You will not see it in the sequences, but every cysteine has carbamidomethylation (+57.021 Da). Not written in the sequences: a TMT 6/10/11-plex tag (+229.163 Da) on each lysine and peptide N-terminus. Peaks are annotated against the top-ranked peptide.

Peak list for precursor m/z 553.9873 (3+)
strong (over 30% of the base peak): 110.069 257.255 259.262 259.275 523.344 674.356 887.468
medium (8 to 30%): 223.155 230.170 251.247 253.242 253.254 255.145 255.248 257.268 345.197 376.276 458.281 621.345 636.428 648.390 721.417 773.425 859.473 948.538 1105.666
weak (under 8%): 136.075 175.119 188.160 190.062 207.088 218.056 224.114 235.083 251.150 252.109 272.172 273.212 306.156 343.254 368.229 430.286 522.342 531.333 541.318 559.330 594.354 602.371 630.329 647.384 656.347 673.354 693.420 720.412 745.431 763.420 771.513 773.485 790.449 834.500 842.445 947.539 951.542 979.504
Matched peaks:
b(4)	674.356
y(2)	523.344
b(6)	887.468
tag ion	230.170
y(3)	636.428
b(5)	773.425
b(2)	458.281
y(1)	376.276
b(1)	345.197
a(6)	859.473
internal HI-CO	223.155
b(3)	559.330
a(5)	745.431
a(2)	430.286
internal NH	252.109
y(4)	773.485
b(4)-H2O	656.347
b(3)-H2O	541.318
internal NH-CO	224.114
internal HI	251.150
a(3)	531.333
Call: DITDVNHIFK (firm, 99%)
Modifications: only the fixed ones | Elemental formula: C70[13C]8H124N16[15N]2O21 | Calculated monoisotopic mass: 1658.9398 Da | Mass error: +0.2 ppm | Bond coverage: 9 of 9 | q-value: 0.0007 | From protein: Syntaxin-7 (MGAL_10B058403, A0A8B6EA65) | Protein positions: 195-204 | Neutral mass: 1658.940 Da

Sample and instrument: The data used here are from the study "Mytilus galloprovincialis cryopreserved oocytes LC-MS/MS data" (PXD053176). Taxon: Mytilus galloprovincialis. The sample: material: oocytes; multiplexed conditions: seawater control, DMSO 1.5 M, ethylene glycol 1.5 M, each cryoprotectant with flash freezing or monitored slow freezing; fraction: 5. Digest: trypsin. Recorded on LTQ Orbitrap Elite.